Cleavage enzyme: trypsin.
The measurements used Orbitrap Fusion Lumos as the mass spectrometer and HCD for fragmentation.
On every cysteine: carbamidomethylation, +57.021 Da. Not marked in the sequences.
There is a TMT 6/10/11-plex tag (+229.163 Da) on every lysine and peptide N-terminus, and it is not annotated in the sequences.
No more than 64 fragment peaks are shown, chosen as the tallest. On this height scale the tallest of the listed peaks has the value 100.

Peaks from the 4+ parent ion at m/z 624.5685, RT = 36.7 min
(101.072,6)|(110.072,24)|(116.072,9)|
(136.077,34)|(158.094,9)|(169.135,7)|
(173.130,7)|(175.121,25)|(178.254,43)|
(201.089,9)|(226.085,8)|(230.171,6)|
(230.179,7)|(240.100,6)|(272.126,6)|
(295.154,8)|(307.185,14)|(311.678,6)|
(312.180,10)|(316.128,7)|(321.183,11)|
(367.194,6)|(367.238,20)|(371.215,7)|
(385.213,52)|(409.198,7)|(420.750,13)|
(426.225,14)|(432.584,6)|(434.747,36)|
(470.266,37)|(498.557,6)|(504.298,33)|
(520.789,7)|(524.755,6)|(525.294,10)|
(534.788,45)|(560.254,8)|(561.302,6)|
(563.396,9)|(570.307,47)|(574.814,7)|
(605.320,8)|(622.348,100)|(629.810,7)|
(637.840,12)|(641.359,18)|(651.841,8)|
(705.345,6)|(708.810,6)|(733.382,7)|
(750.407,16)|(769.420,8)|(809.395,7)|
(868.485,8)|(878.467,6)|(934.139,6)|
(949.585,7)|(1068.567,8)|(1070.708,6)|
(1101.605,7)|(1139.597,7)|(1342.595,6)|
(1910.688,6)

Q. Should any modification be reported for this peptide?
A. None.

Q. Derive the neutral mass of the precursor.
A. The expression (m/z − 1.00728) × 4 evaluates to 2494.245 Da.

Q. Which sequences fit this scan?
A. {"HHHQVAEAYSGGNQQPVNHR": "very strong, 99%"}

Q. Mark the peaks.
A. 101.072 [imm Q], 110.072 [imm H], 136.077 [imm Y], 158.094 [y1-NH3], 175.121 [y1], 201.089 [AE internal], 230.171 [tag ion], 272.126 [AEA internal], 295.154 [y2-NH3], 311.678 [y5++], 312.180 [y2], 316.128 [SGGN internal], 321.183 [b3++], 367.194 [y6-NH3++], 367.238 [b1], 385.213 [b4++], 409.198 [y3-NH3], 426.225 [y3], 434.747 [b5++], 470.266 [b6++], 504.298 [b2], 525.294 [y4], 534.788 [b7++], 561.302 [b8-H2O++], 570.307 [b8++], 605.320 [y5-NH3], 622.348 [y5], 641.359 [b3], 651.841 [b9++], 705.345 [y13-H2O++], 733.382 [y6-NH3], 750.407 [y6], 769.420 [b4], 809.395 [b13++], 868.485 [b5], 878.467 [y7], 1068.567 [b7], 1139.597 [b8]

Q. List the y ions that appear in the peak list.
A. y1, y2, y3, y4, y5, y6 and y7.